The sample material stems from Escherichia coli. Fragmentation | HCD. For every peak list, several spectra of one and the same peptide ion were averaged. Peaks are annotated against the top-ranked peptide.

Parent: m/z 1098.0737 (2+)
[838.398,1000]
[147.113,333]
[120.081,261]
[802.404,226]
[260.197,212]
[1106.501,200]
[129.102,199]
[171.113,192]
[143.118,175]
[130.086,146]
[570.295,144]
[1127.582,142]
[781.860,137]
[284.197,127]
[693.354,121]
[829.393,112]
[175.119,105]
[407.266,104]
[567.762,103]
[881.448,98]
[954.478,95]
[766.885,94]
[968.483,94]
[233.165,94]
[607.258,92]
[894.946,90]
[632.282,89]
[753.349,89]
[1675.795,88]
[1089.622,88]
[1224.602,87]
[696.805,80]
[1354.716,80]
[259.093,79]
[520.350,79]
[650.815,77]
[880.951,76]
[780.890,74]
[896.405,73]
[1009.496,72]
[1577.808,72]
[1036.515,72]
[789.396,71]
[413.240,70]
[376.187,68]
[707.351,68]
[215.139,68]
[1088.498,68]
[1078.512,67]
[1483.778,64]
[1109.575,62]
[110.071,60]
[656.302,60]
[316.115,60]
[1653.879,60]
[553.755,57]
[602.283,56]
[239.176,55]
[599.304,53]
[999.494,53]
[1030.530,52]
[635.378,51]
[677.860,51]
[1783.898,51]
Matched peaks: 147.113 y1 +K; 260.197 y2 +L; 407.266 y3 +F; 520.350 y4 +L; 1030.530 y8; 1127.582 y9 +P; 1354.716 y11 +LN; 677.860 y11^2; 1653.879 y14 +GIE; 171.113 b2 +LG; 284.197 b3 +I; 413.240 b4 +E; 599.304 b6 +EG; 1675.795 b15; 129.102 y1-18; 130.086 y1-17; 656.302 y5-17; 1109.575 y9-18; 1224.602 y10-17; 143.118 a2; 316.115 EEG internal; 120.081 Imm-F
Sequence: LGIEEGIELNPPLFDLFLK and a potassium ion in place of a proton (+37.956 Da), position not fixed by the fragments - 99%
Protein: Phosphoribosylaminoimidazole-succinocarboxamide synthase (purC, P0A7D7)